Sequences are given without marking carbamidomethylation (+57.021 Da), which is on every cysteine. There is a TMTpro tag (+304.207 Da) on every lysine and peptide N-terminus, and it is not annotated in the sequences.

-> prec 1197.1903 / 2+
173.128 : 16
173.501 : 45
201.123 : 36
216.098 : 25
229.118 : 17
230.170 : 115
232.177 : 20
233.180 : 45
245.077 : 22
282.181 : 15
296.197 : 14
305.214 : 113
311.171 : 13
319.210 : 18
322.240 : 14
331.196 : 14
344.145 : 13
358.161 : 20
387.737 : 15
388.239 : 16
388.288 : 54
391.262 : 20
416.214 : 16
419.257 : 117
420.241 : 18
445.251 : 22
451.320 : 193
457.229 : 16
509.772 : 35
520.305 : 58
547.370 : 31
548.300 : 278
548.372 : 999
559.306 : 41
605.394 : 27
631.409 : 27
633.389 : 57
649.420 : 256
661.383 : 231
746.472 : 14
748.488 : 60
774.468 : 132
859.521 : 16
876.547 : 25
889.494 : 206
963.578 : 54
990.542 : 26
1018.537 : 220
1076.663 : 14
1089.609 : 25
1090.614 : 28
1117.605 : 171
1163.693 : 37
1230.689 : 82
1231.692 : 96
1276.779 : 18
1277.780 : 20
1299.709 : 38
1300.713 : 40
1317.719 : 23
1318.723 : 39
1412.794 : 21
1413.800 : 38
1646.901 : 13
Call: NEILDEVISLSQVTPK
Confidence: secure, 99%
Mods: only the fixed ones | Calculated mass: 2392.3710 Da | Precursor mass error: -2.1 ppm | Intensity explained: 85% | Backbone bonds with an ion: 15 of 15 | Species: Rattus norvegicus
Assigned peaks: 173.13 [internal-IS-CO]; 201.12 [internal-IS]; 216.10 [internal-SQ]; 229.12 [internal-LD]; 245.08 [internal-DE]; 305.21 [cleaved tag]; 344.15 [internal-DEV]; 358.16 [internal-LDE]; 391.26 [a1]; 416.21 [internal-SLSQ]; 419.26 [b1]; 451.32 [y1]; 457.23 [internal-LDEV]; 520.31 [a2]; 548.30 [b2]; 548.37 [y2]; 631.41 [y3-H2O]; 633.39 [a3]; 649.42 [y3]; 661.38 [b3]; 746.47 [a4]; 748.49 [y4]; 774.47 [b4]; 859.52 [y5-NH3]; 876.55 [y5]; 889.49 [b5]; 963.58 [y6]; 990.54 [a6]; 1018.54 [b6]; 1076.66 [y7]; 1089.61 [a7]; 1090.61 [a7 13C]; 1117.61 [b7]; 1163.69 [y8]; 1230.69 [b8]; 1231.69 [b8 13C]; 1276.78 [y9]; 1277.78 [y9 13C]; 1299.71 [b9-H2O]; 1300.71 [b9-H2O 13C]; 1317.72 [b9]; 1412.79 [b10-H2O]

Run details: Source species: Rattus norvegicus. Peptides were produced with trypsin as the protease. The instrument was Orbitrap Fusion, and the fragmentation method was HCD.